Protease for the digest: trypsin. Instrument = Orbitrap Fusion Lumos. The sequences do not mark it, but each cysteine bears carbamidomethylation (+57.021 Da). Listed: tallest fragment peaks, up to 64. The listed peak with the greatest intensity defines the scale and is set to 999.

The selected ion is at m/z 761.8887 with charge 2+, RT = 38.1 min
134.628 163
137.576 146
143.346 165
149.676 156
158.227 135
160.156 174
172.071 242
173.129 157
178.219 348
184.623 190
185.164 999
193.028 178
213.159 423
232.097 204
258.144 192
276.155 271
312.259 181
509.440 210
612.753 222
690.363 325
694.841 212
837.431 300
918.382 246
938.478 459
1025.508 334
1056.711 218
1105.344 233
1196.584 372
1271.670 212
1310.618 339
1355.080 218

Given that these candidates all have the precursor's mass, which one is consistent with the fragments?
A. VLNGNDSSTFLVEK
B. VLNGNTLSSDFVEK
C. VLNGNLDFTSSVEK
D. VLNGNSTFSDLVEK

Select D (VLNGNSTFSDLVEK). A count of matched b and y ions gives 5 for A, 5 for B, 5 for C and 8 for D.

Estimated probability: 99%
Ions assigned:
- int NG, 172.071
- a2, 185.164
- b2, 213.159
- y2-H2O, 258.144
- y2, 276.155
- y6, 690.363
- y7, 837.431
- y8, 938.478
- y9, 1025.508
- y11, 1196.584
- y12, 1310.618